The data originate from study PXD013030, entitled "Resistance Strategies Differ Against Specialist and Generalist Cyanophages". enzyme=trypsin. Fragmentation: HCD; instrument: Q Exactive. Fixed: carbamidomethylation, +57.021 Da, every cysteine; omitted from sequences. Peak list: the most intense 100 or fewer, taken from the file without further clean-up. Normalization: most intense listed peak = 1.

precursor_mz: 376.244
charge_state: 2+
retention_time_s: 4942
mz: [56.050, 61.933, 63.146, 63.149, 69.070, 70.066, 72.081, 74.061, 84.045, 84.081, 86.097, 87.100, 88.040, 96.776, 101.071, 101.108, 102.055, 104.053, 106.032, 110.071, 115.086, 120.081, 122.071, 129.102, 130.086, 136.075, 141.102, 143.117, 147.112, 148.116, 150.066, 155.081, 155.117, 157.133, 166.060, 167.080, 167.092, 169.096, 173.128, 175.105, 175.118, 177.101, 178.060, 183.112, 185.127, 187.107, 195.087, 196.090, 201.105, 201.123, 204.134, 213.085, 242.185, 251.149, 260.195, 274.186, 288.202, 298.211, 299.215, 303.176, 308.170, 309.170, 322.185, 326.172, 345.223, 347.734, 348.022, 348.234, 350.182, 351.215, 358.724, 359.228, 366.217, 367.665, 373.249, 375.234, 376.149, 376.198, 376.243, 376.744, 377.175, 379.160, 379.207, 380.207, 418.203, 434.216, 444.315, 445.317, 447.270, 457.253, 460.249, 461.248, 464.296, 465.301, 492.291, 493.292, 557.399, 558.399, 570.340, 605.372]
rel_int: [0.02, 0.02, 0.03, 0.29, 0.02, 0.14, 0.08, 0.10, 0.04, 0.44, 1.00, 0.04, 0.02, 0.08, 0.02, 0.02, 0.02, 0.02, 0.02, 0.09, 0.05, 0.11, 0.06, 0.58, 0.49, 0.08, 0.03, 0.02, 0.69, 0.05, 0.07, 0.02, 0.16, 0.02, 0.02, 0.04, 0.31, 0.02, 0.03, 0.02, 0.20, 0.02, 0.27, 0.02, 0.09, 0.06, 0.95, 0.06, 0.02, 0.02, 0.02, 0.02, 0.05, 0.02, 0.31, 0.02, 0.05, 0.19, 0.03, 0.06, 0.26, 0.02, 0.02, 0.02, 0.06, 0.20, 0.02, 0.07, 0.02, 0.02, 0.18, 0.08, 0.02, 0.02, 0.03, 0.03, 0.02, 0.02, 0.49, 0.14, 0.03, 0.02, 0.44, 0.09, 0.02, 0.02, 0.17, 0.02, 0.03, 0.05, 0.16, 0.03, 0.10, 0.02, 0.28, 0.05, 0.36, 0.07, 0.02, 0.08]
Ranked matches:
  GHLAILK: 99%
Modifications: none | Elemental formula: C35H62N10O8 | Share of listed intensity explained: 72% | Cleavages seen: 6 of 6 | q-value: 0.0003 | Observed mass: 750.473 Da | Order not shown by the fragments: none
Marked peaks: K-NH3 immonium = 84.081; L/I immonium = 86.097; L/I immonium 13C = 87.100; K immonium = 101.108; H immonium = 110.071; y1-H2O = 129.102; y1-NH3 = 130.086; y1 = 147.112; y1 13C = 148.116; internal-LA-CO = 157.133; a2 = 167.092; internal-LA = 185.127; b2 = 195.087; b2 13C = 196.090; y2-H2O = 242.185; internal-HL = 251.149; y2 = 260.195; internal-LAI = 298.211; internal-LAI 13C = 299.215; b3 = 308.170; internal-HLA = 322.185; y6++ = 347.734; y6++ 13C = 348.234; a4 = 351.215; precursor++ = 376.243; precursor++ 13C = 376.744; b4 = 379.207; b4 13C = 380.207; y4 = 444.315; y4 13C = 445.317; a5 = 464.296; a5 13C = 465.301; b5 = 492.291; b5 13C = 493.292; y5 = 557.399; y5 13C = 558.399; b6 = 605.372